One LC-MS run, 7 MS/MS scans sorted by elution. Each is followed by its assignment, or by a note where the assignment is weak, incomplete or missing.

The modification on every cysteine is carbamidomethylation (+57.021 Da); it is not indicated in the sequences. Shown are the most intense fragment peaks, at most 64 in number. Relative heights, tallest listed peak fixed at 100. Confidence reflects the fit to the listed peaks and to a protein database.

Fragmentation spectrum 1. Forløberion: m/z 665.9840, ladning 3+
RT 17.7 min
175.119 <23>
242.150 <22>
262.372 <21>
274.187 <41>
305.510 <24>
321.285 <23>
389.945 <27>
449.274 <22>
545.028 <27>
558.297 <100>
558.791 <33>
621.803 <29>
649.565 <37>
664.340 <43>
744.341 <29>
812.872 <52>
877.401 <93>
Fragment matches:
y1	175.12
b2	242.15
y2	274.19
y9 2+	558.30
y11 2+	664.34
y12 2+	744.34
y13 2+	812.87
y14 2+	877.40
Top hit: LQEHCPDIERQEGEVR isolated at M+1 [90%]
Measured neutral mass: 1994.930 Da (M+1 peak)
Order not fixed by the main ion series: L1-Q2, P6-D7, I8-E14

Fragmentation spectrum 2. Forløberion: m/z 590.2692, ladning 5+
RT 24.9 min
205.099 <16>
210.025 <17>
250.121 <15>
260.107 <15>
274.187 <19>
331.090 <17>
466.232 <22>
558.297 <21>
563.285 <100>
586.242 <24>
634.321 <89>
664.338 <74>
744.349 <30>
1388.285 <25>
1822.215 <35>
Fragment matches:
y2	274.19
y9 2+	558.30
y11 2+	664.34
y12 2+	744.35
Top hit: GSCDTMATKLQEHCPDIERQEGEVR isolated at M+1 [60%]; else something unlisted [40%]
Measured neutral mass: 2946.310 Da (M+1 peak)

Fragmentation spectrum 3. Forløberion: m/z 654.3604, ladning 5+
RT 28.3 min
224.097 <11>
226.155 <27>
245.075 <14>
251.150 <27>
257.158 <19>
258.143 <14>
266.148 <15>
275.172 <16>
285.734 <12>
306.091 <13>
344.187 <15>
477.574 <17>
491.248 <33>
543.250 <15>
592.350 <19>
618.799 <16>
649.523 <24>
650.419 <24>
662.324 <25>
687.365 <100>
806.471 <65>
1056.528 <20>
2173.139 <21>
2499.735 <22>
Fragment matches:
y2-NH3	258.14
y2	275.17
y6 2+	344.19
y4	491.25
y6	687.37
Top hit: IGPKKPLPDHVSIVEPKDETIPSTPVSEQK isolated at M+2 [60%]; else something unlisted [40%]
Measured neutral mass: 3266.766 Da (M+2 peak)

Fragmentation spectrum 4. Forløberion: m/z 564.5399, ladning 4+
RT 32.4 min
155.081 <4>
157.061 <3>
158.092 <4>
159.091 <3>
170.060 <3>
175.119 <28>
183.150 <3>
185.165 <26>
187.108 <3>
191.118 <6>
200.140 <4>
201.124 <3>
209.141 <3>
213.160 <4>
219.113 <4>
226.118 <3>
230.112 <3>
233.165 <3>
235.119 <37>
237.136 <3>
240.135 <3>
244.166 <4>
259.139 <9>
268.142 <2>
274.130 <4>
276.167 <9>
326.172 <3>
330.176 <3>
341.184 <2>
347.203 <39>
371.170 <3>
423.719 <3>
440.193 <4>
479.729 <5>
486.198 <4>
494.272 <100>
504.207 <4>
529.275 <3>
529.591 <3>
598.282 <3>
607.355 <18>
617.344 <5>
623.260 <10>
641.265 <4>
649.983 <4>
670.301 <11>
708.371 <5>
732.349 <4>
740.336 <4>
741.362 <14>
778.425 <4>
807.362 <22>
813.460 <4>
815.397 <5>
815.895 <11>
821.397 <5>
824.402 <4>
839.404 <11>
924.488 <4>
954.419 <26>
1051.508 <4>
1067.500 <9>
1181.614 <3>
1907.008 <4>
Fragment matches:
int(PG)	155.08
y1-NH3	158.09
y1	175.12
int(FA-CO)	191.12
int(VH-CO)	209.14
int(FA)	219.11
b2	235.12
int(VH)	237.14
y2-NH3	259.14
b3-H2O	274.13
y2	276.17
y3-NH3	330.18
y3	347.20
b9-H2O 2+	479.73
y4	494.27
int(PGSFD)	504.21
y5	607.36
b6-H2O	623.26
b6	641.27
y13 2+	708.37
b7	740.34
y7	778.43
b16-H2O 2+	815.40
b16-H2O 2+ 13C	815.90
b8-H2O	821.40
b16 2+	824.40
b8	839.40
y10	1051.51
Top hit: HPGSFDVVHVKDSAGNIFATR isolated at M+1 [99%]
Measured neutral mass: 2254.130 Da (M+1 peak)
Order not fixed by the main ion series: H1-P2, G3-D6, H9-K11, D12-A14, G15-N16

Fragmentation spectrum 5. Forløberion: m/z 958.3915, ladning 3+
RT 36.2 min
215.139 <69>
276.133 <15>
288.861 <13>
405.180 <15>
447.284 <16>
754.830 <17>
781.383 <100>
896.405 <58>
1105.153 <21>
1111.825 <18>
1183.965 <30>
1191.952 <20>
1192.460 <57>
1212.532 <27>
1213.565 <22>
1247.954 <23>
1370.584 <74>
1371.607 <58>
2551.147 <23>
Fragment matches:
b2	215.14
int(FQ)	276.13
y6	781.38
y7	896.41
y21 2+	1191.95
y21 2+ 13C	1192.46
y10	1212.53
y12	1370.58
Top hit: TLFQEDDDDDGNHSACGVDSEYNLR isolated at M+1 [90%]
Measured neutral mass: 2872.153 Da (M+1 peak)
Order not fixed by the main ion series: T1-L2, F3-Q4, E5-H13, S14-A15, C16-V18, S20-R25

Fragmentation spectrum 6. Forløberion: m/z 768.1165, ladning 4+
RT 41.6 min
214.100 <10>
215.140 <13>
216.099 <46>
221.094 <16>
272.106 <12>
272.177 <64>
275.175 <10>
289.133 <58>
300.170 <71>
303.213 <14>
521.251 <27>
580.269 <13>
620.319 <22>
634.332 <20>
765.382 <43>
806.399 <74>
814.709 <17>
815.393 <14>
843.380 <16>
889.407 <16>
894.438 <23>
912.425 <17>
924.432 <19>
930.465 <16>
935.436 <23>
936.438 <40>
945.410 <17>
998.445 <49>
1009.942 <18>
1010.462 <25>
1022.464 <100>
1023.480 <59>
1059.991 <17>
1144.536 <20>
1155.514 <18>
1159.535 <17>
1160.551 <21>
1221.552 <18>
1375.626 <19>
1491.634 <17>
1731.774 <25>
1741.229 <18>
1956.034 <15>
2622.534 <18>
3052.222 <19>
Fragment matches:
int(TL)	215.14
int(NT)	216.10
a2	272.18
int(CK)	289.13
b2	300.17
y4	521.25
y9 2+	580.27
y5	620.32
y6	806.40
y7	935.44
y7 13C	936.44
y16 2+	998.45
y8	1022.46
b17 2+	1023.48
y9	1159.54
y14	1731.77
Top hit: LWNTLGVCKYTIQDESHSEWVSCVR isolated at M+2 [90%]
Measured neutral mass: 3068.437 Da (M+2 peak)
Order not fixed by the main ion series: L1-W2, N3-K9, Y10-T11, I12-S16, S22-R25

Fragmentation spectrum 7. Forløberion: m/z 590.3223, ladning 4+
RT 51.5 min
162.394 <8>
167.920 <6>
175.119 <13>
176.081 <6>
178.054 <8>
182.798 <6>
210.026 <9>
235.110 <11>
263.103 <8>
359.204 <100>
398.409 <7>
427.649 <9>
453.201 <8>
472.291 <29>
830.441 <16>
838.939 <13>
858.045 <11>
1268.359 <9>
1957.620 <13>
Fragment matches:
y1	175.12
y3	359.20
y4	472.29
Top hit: LCHLLGLNVM[+15.9949]EFTRAILSPR isolated at M+2 [60%]; else something unlisted [40%]
Measured neutral mass: 2357.260 Da (M+2 peak)

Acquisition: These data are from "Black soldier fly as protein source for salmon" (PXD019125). The sample was sourced from Salmo salar. The study tested how diets with graded levels of black soldier fly larvae meal or paste, replacing part of the protein of a fishmeal and plant protein control diet, affect gut health, immune response and the skin mucus proteome of pre-smolt Atlantic salmon. Seven diets (two controls, three larvae meal levels, two larvae paste levels) were fed to triplicate tanks for seven weeks, and skin mucus from three fish per diet was analysed by label-free proteomics. Sample conditions: material: skin mucus; time: 7 weeks of feeding. Proteins were subjected to digestion with trypsin. MS instrument: Q Exactive | fragmentation: HCD.